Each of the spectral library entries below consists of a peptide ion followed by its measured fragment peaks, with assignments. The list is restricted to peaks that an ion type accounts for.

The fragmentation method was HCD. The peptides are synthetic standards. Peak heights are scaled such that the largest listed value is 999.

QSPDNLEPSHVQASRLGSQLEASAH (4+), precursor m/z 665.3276
110.071 548 imm(H)
156.077 999 y1
185.092 150 internal-SP
188.103 196 a2
198.087 211 b2-18
199.072 123 b2-17
200.140 58 internal-NL-28
213.087 251 internal-PD
216.098 263 b2
227.115 132 y2
228.135 66 internal-NL
314.146 121 y3
327.130 336 internal-PDN
385.184 101 y4
440.216 99 internal-PDNL
525.200 72 b5-17
544.252 76 b10-18^2
564.295 155 y16^3
569.254 146 internal-PDNLE
594.278 61 b11-17^2
611.556 301 y23^4
611.804 419 y23^4 isotope
620.318 113 internal-PSHVQA
625.654 775 y18^3
627.312 61 y6
628.322 109 y12^2
637.303 101 b6-18
638.278 140 b6-17
660.822 401 parent-18^4
661.076 694 parent-17^4
661.326 591 parent-17^4 isotope
668.674 84 y19^3
669.005 141 y19^3 isotope
706.366 106 y20^3
719.363 86 y14-17^2
727.874 392 y14^2
744.378 129 y21^3
766.337 129 b7-18
777.403 379 y15^2
782.721 137 y22^3
815.073 341 y23^3
845.936 108 y16^2
846.438 136 y16^2 isotope
880.458 59 y17-18^2
880.946 77 y17-17^2
889.460 98 y17^2
937.979 647 y18^2
993.503 93 y19-18^2
1002.500 68 y19^2
1059.052 58 y20^2
Conf.: 0.99

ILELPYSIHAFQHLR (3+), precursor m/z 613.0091
102.055 25 imm(E)
110.071 163 imm(H)
120.081 100 imm(F)
136.076 80 imm(Y)
173.128 44 internal-SI-28
175.119 184 y1
183.149 67 internal-LP-28
199.180 999 a2
201.123 40 internal-SI
209.103 58 internal-HA
211.144 72 internal-LP
215.139 341 internal-LE-28
223.156 19 internal-IH-28
225.123 38 internal-LE-18
227.175 650 b2
233.128 334 internal-PY-28
243.134 347 internal-LE
251.103 38 internal-YS
251.149 40 internal-IH
261.123 244 internal-PY
271.178 19 y2-17
288.203 88 y2
322.179 47 internal-ELP-18
328.224 23 a3
330.144 284 internal-PYS-18
338.181 43 internal-SIH
340.186 25 internal-ELP
348.155 402 internal-PYS
356.218 222 b3
374.208 24 internal-LPY
408.236 37 y3-17
409.218 29 internal-SIHA
425.263 132 y3
454.746 362 y7^2
461.240 85 internal-LPYS
484.228 54 internal-HAFQ
511.293 57 y8^2
536.299 30 y4-17
545.796 24 y9-18^2
554.804 189 y9^2
598.296 81 internal-PYSIH
627.330 22 y10-18^2
636.334 165 y10^2
675.856 50 y11-18^2
676.358 69 y11-18^2 isotope
684.863 607 y11^2
700.388 413 y5
741.400 97 y12^2
754.402 44 y6-17
771.427 643 y6
796.923 29 y13-18^2
797.422 37 y13-18^2 isotope
805.919 36 y13^2
891.460 71 y7-17
908.485 879 y7
1021.568 203 y8
1091.583 26 y9-17
1108.601 341 y9
1271.666 129 y10
1368.722 204 y11
Conf.: 0.99

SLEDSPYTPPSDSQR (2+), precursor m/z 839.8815
173.128 70 a2
201.123 85 b2
233.128 11 internal-PY-28
243.134 11 internal-LE
261.123 21 internal-PY
314.098 31 internal-EDS-18
330.167 38 b3
332.108 35 internal-EDS
344.160 18 internal-PYT-18
362.171 58 internal-PYT
390.210 42 y3
393.690 28 y7^2
427.177 13 b4-18
435.209 11 y8-18^2
444.212 11 y8^2
445.192 40 b4
449.205 22 internal-SPYT
504.230 20 a5
514.214 53 b5-18
532.224 116 b5
565.268 33 y10-18^2
574.274 98 y10^2
592.272 11 y5
611.268 16 b6-18
617.788 27 y11^2
629.275 15 b6
689.321 52 y6
764.350 12 a7
768.362 20 y7-18
769.350 15 y7-17
774.325 17 b7-18
786.373 999 y7
792.341 31 b7
830.877 44 parent-18^2
865.389 14 a8
875.379 78 b8-18
887.422 153 y8
893.388 119 b8
1050.486 50 y9
1129.534 11 y10-18
1147.538 369 y10
1234.570 52 y11
1349.597 50 y12
1478.640 14 y13
Conf.: 0.99